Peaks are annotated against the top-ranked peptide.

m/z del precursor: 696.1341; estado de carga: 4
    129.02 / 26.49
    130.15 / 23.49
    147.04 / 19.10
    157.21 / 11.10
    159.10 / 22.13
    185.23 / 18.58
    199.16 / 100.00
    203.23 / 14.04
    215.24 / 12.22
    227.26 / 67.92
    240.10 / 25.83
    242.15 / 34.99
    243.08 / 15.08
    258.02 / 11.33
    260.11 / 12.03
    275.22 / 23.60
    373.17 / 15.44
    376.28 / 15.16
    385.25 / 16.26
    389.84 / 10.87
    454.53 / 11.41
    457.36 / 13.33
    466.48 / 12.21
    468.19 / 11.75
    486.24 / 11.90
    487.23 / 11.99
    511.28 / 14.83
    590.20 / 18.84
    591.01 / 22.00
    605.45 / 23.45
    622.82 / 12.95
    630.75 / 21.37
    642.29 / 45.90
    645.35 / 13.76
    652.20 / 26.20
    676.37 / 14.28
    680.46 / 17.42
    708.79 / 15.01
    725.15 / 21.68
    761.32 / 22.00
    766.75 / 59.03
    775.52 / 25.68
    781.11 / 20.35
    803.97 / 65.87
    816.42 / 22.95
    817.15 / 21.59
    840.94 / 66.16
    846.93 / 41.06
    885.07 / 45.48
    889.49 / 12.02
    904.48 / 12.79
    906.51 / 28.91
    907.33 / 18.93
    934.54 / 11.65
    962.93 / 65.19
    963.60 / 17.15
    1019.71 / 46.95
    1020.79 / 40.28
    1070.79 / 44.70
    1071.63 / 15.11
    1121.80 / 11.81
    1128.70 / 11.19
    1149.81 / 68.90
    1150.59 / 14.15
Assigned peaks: 147.04 = y1 +K; 275.22 = y3 +GA; 376.28 = y4 +T; 766.75 = y14++; 816.42 = y15++ +V; 590.20 = y16+++ +H; 934.54 = y17++ +V; 962.93 = y18++ +G; 1070.79 = y20++ +TD; 1149.81 = y22++ +GT; 227.26 = b2 +IL; 963.60 = b18-H2O++; 199.16 = a2; 642.29 = b6 or y18+++
Ranking:
  ILEQGTTDGVHVLDRPIVLFTTTGAK, probability 99%
Molecular formula: C124H205N33O39 | Precursor mass error: +0.0 ppm | Explained intensity: 35% | Protein match: Nitroreductase (MSMEG_2027, A0QU01) | Protein's organism: Mycolicibacterium smegmatis | Measured neutral mass: 2780.507 Da

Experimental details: Taxonomy: Mycolicibacterium smegmatis. Recorded for this sample: material: whole cells; medium: Middlebrook 7H9; time: mid-exponential phase (OD600 0.8); genotype: wild type. Protein digestion was performed with trypsin. The mass spectrometer was Orbitrap Fusion. MS2 resolution: low (0.5 m/z tolerance).